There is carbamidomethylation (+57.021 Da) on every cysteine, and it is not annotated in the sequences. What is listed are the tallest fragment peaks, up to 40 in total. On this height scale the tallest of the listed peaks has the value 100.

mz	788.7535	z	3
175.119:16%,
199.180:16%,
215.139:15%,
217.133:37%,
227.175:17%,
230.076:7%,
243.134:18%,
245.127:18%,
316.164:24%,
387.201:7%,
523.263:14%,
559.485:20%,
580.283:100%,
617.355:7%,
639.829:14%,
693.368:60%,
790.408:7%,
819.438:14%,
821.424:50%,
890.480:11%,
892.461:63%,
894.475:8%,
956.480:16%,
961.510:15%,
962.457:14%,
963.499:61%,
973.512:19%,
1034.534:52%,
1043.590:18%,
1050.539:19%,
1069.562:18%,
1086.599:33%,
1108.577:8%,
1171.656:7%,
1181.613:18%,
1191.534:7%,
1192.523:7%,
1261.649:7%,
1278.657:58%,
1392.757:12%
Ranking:
1) [Carbamyl]-LLEFNQGKLPFAAAQIGNSFR: likely
2) LLEFNQGK[Carbamyl]LPFAAAQIGNSFR: long shot
The peaks do not settle the modification site.
From protein: Glycine--tRNA ligase (GARS1, P41250); Protein positions: 311-331; Organism: Homo sapiens
Fragment assignments (top candidate): 175.119 [y(1)], 215.139 [internal-LE-28], 217.133 [internal-PF-28], 243.134 [internal-LE], 245.127 [internal-PF], 316.164 [internal-PFA], 387.201 [internal-PFAA], 523.263 [y(4)], 580.283 [y(5)], 639.829 [y(12)^2], 693.368 [y(6)], 821.424 [y(7)], 892.461 [y(8)], 956.480 [b(8)-17], 963.499 [y(9)], 973.512 [b(8)], 1034.534 [y(10)], 1069.562 [b(9)-17], 1086.599 [b(9)], 1181.613 [y(11)], 1278.657 [y(12)]

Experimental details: The material is from Homo sapiens. Sample conditions: strain: NB4; material: cells; medium: RPMI-1640; method: label-free nanoLC-MS/MS, Q Exactive, Top10 HCD. Digestion of the proteins employed trypsin. Precursor fragmentation: HCD.